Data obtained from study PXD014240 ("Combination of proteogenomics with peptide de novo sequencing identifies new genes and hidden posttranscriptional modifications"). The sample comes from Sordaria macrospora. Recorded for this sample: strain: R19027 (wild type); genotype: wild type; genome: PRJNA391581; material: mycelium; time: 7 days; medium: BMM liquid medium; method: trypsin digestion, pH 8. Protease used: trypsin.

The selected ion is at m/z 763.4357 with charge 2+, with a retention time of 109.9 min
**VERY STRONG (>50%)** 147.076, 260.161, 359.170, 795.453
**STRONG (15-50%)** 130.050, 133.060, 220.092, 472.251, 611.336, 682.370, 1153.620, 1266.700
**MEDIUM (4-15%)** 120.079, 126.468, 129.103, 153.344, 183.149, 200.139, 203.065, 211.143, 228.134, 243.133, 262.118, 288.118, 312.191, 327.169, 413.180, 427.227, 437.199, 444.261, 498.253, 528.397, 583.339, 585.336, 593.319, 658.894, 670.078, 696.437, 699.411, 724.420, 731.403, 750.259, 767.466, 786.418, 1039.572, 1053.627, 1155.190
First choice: LPITEGLAPFNILQ (confidence 99%)
Modified residues: none; Calculated mass: 1524.8552 Da; Share of listed intensity explained: 75%; Bonds covered: 8 of 13; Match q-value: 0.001; Protein: Dipeptidyl-peptidase V (SMACR_04565, A0A8S9A5Q7); Residues: 676-689; Taxon: Sordaria macrospora; Cleavage: one end was not made by the enzyme; Residues whose order the peaks leave open: L1-P2, I3-G6, P9-F10
Fragment assignments: F immonium at 120.079 | y1-NH3 at 130.050 | y1 at 147.076 | a2 at 183.149 | NI-CO internal at 200.139 | b2 at 211.143 | NI internal at 228.134 | y2-NH3 at 243.133 | y2 at 260.161 | FN internal at 262.118 | TEG internal at 288.118 | PIT internal at 312.191 | PFN internal at 359.170 | PFNI internal at 472.251 | PITEG internal at 498.253 | a6 at 583.339 | PFNIL internal at 585.336 | b6 at 611.336 | b7 at 724.420 | y6 at 731.403 | a8 at 767.466 | b8 at 795.453 | b10 at 1039.572 | b11 at 1153.620 | b12 at 1266.700